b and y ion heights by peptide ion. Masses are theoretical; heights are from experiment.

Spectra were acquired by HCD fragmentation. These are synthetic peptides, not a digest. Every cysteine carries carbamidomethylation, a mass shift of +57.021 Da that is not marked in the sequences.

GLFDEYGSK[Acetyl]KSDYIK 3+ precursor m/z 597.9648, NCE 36
(1230.636 13) [y10]
(1067.573 66) [y9]
(1010.552 9) [y8]
(923.520 26) [y7]
(811.391 23) [y13^2]
(753.414 36) [y6]
(737.857 36) [y12^2]
(680.343 11) [y11^2]
(625.319 41) [y5]
(615.822 41) [y10^2]
(538.287 21) [y4]
(534.290 46) [y9^2]
(505.779 10) [y8^2]
(423.260 24) [y3]
(260.197 27) [y2]
(171.113 54) [b2]
(147.113 100) [y1]

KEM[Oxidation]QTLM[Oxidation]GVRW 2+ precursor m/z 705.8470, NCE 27
(1282.592 90) [y10]
(1153.549 76) [y9]
(1050.496 37) [b9]
(1006.514 73) [y8]
(951.427 8) [b8]
(894.406 16) [b7]
(878.455 77) [y7]
(777.408 58) [y6]
(747.371 25) [b6]
(664.324 68) [y5]
(634.286 14) [b5]
(603.802 100) [b10^2]
(577.278 32) [y9^2]
(533.239 14) [b4]
(517.288 76) [y4]
(460.267 9) [y3]
(405.180 29) [b3]
(361.198 72) [y2]
(258.145 22) [b2]
(205.097 6) [y1]

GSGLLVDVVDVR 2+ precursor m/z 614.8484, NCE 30
(1084.636 3) [y10]
(1027.615 2) [y9]
(914.531 66) [y8]
(801.446 100) [y7]
(741.414 2) [b8]
(702.378 87) [y6]
(642.346 2) [b7]
(587.351 24) [y5]
(527.319 5) [b6]
(488.283 12) [y4]
(428.250 20) [b5]
(389.214 8) [y3]
(315.166 39) [b4]
(274.187 52) [y2]
(202.082 6) [b3]
(175.119 6) [y1]
(145.061 2) [b2]

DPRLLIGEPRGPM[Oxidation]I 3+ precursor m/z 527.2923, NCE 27
(985.514 3) [y9]
(894.504 9) [b8]
(872.429 36) [y8]
(815.408 5) [y7]
(765.462 18) [b7]
(724.888 33) [b13^2]
(708.440 18) [b6]
(686.365 100) [y6]
(602.844 17) [b11^2]
(595.356 57) [b5]
(589.313 2) [y5]
(574.333 1) [b10^2]
(493.260 4) [y9^2]
(482.272 14) [b4]
(447.756 14) [b8^2]
(436.718 4) [y8^2]
(433.212 2) [y4]
(383.235 13) [b7^2]
(376.190 1) [y3]
(369.188 1) [b3]
(354.724 8) [b6^2]
(343.686 45) [y6^2]
(298.182 8) [b5^2]
(279.137 1) [y2]
(132.102 20) [y1]

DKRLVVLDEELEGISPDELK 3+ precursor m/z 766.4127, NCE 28
(1496.796 1) [b13]
(1310.731 4) [b11]
(1229.626 3) [y11]
(1197.647 17) [b10]
(1100.583 15) [y10]
(1068.605 8) [b9]
(1019.521 2) [b18^2]
(987.499 52) [y9]
(939.562 12) [b8]
(858.457 100) [y8]
(848.959 7) [b15^2]
(824.535 12) [b7]
(805.443 15) [b14^2]
(801.435 22) [y7]
(748.901 32) [b13^2]
(720.391 36) [b12^2]
(711.451 13) [b6]
(688.351 73) [y6]
(655.869 39) [b11^2]
(612.383 8) [b5]
(601.319 38) [y5]
(599.327 70) [b10^2]
(550.795 4) [y10^2]
(534.806 16) [b9^2]
(513.314 2) [b4]
(504.266 1) [y4]
(494.253 2) [y9^2]
(470.285 17) [b8^2]
(412.771 4) [b7^2]
(400.230 2) [b3]
(389.239 5) [y3]
(356.229 2) [b6^2]
(344.679 3) [y6^2]
(301.163 2) [y5^2]
(260.197 10) [y2]
(147.113 6) [y1]

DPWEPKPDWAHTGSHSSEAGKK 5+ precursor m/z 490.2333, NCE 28
(847.898 30) [y16^2]
(741.858 8) [y14^2]
(706.373 15) [y7]
(640.650 50) [y18^3]
(619.341 18) [y6]
(613.300 30) [y12^2]
(565.601 100) [y16^3]
(544.770 30) [y11^2]
(532.309 18) [y5]
(528.209 18) [b4]
(494.908 8) [y14^3]
(483.222 50) [b8^2]
(409.202 18) [y12^3]
(403.266 15) [y4]
(399.166 15) [b3]
(353.690 22) [y7^2]
(332.229 5) [y3]
(213.087 27) [b2]
(147.113 48) [y1]

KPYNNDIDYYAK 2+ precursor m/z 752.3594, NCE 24
(1375.616 32) [y11]
(1357.606 24) [b11]
(1286.569 23) [b10]
(1278.564 27) [y10]
(1123.505 25) [b9]
(1115.500 15) [y9]
(1001.457 7) [y8]
(960.442 45) [b8]
(887.415 5) [y7]
(845.415 5) [b7]
(772.388 18) [y6]
(732.331 17) [b6]
(688.312 100) [y11^2]
(679.307 5) [b11^2]
(659.304 7) [y5]
(643.788 6) [b10^2]
(639.786 3) [y10^2]
(617.304 2) [b5]
(562.256 6) [b9^2]
(544.277 57) [y4]
(503.261 2) [b4]
(480.725 3) [b8^2]
(389.218 6) [b3]
(381.213 19) [y3]
(226.155 25) [b2]
(218.150 38) [y2]
(147.113 26) [y1]

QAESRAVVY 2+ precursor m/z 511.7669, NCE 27
(894.468 19) [y8]
(841.453 29) [b8]
(823.431 64) [y7]
(742.384 41) [b7]
(694.388 21) [y6]
(643.316 4) [b6]
(607.356 4) [y5]
(572.279 7) [b5]
(421.230 19) [b8^2]
(412.219 52) [y7^2]
(371.696 18) [b7^2]
(322.162 4) [b6^2]
(281.150 41) [y2]
(200.103 10) [b2]
(182.081 100) [y1]